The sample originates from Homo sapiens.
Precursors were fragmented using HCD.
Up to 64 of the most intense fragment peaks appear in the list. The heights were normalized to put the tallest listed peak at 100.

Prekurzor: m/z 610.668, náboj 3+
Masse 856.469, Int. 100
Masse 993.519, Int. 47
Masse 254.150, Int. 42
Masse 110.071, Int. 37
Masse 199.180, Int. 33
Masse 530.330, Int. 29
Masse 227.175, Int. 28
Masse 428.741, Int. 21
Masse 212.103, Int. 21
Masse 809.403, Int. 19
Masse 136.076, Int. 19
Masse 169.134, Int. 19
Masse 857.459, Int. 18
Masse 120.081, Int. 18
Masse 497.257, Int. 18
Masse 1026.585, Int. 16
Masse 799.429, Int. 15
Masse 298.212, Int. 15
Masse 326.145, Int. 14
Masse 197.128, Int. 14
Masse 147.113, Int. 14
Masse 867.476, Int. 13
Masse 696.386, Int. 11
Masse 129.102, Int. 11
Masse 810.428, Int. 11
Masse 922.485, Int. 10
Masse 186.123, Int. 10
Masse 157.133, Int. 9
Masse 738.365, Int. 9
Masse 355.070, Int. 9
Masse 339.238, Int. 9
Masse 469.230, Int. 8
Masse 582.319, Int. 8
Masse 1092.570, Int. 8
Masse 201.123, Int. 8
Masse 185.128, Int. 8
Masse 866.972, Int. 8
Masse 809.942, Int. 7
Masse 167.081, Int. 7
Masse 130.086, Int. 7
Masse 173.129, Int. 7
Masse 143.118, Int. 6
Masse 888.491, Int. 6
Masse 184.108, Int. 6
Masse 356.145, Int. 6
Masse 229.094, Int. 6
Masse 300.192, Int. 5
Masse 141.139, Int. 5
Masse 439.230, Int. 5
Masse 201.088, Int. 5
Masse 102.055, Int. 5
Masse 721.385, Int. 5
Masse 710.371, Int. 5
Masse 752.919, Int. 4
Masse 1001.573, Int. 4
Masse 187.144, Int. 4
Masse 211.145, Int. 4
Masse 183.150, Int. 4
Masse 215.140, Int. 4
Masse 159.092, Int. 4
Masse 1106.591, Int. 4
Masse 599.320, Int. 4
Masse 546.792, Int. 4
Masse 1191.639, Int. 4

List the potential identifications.
1. PNNLSLVVHGPGDLRLE (confidence 99%)

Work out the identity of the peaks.
102.055 imm(E), 110.071 imm(H), 173.129 internal-LS-CO, 184.108 a2, 201.123 internal-LS, 212.103 b2, 229.094 internal-NN, 300.192 internal-SLV, 326.145 b3, 439.230 b4, 497.257 y9²⁺, 530.330 y4, 546.792 y10²⁺, 696.386 y13²⁺, 721.385 b7-NH3, 752.919 y14²⁺, 799.429 y7, 809.942 y15²⁺, 866.972 y16²⁺, 867.476 y16²⁺ 13C, 993.519 y9, 1092.570 y10, 1191.639 y11

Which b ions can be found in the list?
b2, b3 and b4.

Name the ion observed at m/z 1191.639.
The peak at m/z 1191.639 belongs to y11, i.e. the last 11 residues (VVHGPGDLRLE), charge 1+.

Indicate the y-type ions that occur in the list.
y4, y7, y9, y10, y11, y13, y14, y15 and y16.

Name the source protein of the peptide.
Sorbitol dehydrogenase (SORD, Q00796), residues 7 to 23.